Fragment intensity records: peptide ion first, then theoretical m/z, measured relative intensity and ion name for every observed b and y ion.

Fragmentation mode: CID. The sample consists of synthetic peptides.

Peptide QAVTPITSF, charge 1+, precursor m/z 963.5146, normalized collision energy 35
[299.171]=0.01 = b_3|[354.166]=0.04 = y_3|[400.219]=0.04 = b_4|[467.250]=0.01 = y_4|
[497.272]=0.01 = b_5|[564.303]=1.00 = y_5|[610.356]=0.17 = b_6|[665.350]=0.38 = y_6|
[711.404]=0.14 = b_7|[764.419]=0.06 = y_7|[798.436]=0.22 = b_8|[835.456]=0.01 = y_8

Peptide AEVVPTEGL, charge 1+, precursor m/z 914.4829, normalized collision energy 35
[300.155]=0.03 = b_3|[318.166]=0.01 = y_3|[399.224]=0.03 = b_4|[419.214]=0.01 = y_4|
[496.277]=0.01 = b_5|[516.266]=1.00 = y_5|[597.324]=0.03 = b_6|[615.335]=0.09 = y_6|
[714.403]=0.03 = y_7|[726.367]=0.22 = b_7|[783.388]=0.42 = b_8|[843.446]=0.01 = y_8

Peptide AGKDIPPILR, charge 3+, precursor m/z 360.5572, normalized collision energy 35
[129.066]=0.01 = b_2|[129.084]=0.01 = b_3++|[144.605]=0.01 = y_2++|[175.119]=0.01 = y_1|
[201.147]=0.01 = y_3++|[243.140]=0.01 = b_5++|[249.674]=0.08 = y_4++|[257.161]=0.01 = b_3|
[288.203]=0.12 = y_2|[291.666]=1.00 = b_6++|[298.200]=0.51 = y_5++|[340.192]=0.27 = b_7++|
[354.742]=0.01 = y_6++|[372.188]=0.01 = b_4|[396.734]=0.06 = b_8++|[401.287]=0.16 = y_3|
[453.276]=0.01 = b_9++|[476.303]=0.01 = y_8++|[485.272]=0.38 = b_5|[498.340]=0.88 = y_4|
[504.814]=0.01 = y_9++|[582.325]=0.05 = b_6|[595.393]=0.02 = y_5|[679.377]=0.01 = b_7|
[708.477]=0.01 = y_6|[792.461]=0.01 = b_8|[823.504]=0.01 = y_7

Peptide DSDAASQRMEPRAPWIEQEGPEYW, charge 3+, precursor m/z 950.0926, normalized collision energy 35
[318.093]=0.01 = b_3|[368.160]=0.10 = y_2|[389.130]=0.01 = b_4|[416.183]=0.01 = b_8++|
[460.167]=0.02 = b_5|[497.203]=0.01 = y_3|[546.225]=0.01 = b_10++|[547.199]=0.01 = b_6|
[594.256]=0.09 = y_4|[651.277]=0.15 = y_5|[672.802]=0.06 = b_12++|[675.258]=0.02 = b_7|
[708.320]=0.21 = b_13++|[756.847]=0.03 = b_14++|[780.320]=0.09 = y_6|[830.891]=0.04 = y_13++|
[831.359]=0.06 = b_8|[849.886]=0.33 = b_15++|[879.418]=0.38 = y_14++|[906.428]=0.71 = b_16++|
[908.378]=0.14 = y_7|[943.939]=0.01 = y_15++|[962.400]=0.05 = b_9|[970.950]=0.42 = b_17++|
[1009.459]=0.05 = y_16++|[1034.979]=0.40 = b_18++|[1037.421]=0.17 = y_8|[1091.442]=0.19 = b_10|
[1099.500]=0.76 = b_19++|[1128.011]=0.55 = b_20++|[1150.505]=0.09 = y_9|[1151.539]=0.07 = y_18++|
[1176.537]=0.03 = b_21++|[1188.495]=0.01 = b_11|[1195.055]=0.19 = y_19++|[1230.574]=0.11 = y_20++|
[1241.059]=1.00 = b_22++|[1266.092]=0.04 = y_21++|[1322.590]=0.82 = b_23++|[1323.606]=0.40 = y_22++|
[1336.584]=0.01 = y_10|[1344.596]=0.01 = b_12|[1415.633]=0.01 = b_13|[1433.637]=0.05 = y_11|
[1504.674]=0.02 = y_12|[1660.775]=0.01 = y_13|[1698.765]=0.01 = b_15|[1757.828]=0.01 = y_14

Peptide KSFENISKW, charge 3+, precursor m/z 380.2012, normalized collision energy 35
[167.100]=0.01 = y_2++|[205.097]=0.16 = y_1|[210.616]=0.02 = y_3++|[216.134]=0.02 = b_2|
[246.626]=0.02 = b_4++|[267.158]=0.06 = y_4++|[303.648]=0.08 = b_5++|[324.179]=0.07 = y_5++|
[333.192]=0.16 = y_2|[360.190]=0.28 = b_6++|[363.203]=0.08 = b_3|[388.701]=0.01 = y_6++|
[403.706]=0.02 = b_7++|[420.224]=1.00 = y_3|[462.235]=0.01 = y_7++|[467.753]=0.08 = b_8++|
[492.245]=0.08 = b_4|[533.308]=0.07 = y_4|[606.288]=0.36 = b_5|[647.351]=0.02 = y_5|
[719.372]=0.02 = b_6|[776.394]=0.01 = y_6|[806.404]=0.01 = b_7